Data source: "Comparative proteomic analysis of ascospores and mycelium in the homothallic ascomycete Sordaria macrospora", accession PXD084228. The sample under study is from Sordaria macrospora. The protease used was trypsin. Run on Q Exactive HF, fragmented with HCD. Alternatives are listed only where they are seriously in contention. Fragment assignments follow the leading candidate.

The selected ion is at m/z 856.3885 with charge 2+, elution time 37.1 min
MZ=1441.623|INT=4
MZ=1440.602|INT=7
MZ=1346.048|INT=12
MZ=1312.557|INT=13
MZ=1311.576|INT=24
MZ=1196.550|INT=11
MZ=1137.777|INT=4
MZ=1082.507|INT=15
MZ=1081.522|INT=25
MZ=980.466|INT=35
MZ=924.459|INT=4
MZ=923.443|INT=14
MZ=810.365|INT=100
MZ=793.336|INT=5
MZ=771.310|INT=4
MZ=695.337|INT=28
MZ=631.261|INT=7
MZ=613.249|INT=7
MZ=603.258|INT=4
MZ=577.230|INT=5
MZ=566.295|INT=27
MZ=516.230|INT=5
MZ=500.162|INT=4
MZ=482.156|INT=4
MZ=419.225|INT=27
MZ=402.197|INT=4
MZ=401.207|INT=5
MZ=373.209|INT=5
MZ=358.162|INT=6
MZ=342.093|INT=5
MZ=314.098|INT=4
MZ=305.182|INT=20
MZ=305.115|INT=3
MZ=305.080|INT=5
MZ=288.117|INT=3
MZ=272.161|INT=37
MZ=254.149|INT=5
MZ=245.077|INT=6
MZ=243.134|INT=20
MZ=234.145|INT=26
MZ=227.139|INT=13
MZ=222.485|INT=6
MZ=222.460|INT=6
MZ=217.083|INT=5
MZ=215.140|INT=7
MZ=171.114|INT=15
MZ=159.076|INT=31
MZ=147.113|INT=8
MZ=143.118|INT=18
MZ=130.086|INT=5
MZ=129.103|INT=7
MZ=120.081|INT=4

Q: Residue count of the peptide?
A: Its length is 16 residues.

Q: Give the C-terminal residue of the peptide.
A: It is lysine (K).

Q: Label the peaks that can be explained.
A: y1 at 147.113, y2 at 234.145, y3 at 305.182, y4 at 419.225, y5 at 566.295, y6 at 695.337, y7 at 810.365, y8 at 923.443, y9 at 980.466, y10 at 1081.522, y11 at 1196.550, y12 at 1311.576, y13 at 1440.602, b2 at 159.076, b3 at 272.161, b4 at 401.207, b5 at 516.230, b6 at 631.261, y1-H2O at 129.103, y1-NH3 at 130.086, y4-NH3 at 402.197, y7-NH3 at 793.336, b3-H2O at 254.149, b6-H2O at 613.249, b8-H2O at 771.310, a4 at 373.209, int. GL-CO at 143.118, int. GL at 171.114, int. LE-CO at 215.140, int. DT at 217.083, int. LE at 243.134, int. ED at 245.077, int. LED at 358.162, imm F at 120.081

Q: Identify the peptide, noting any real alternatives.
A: TGLEDDTGIN(deam)EFNASK
Posterior probability: 99%

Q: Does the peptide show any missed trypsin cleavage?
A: None.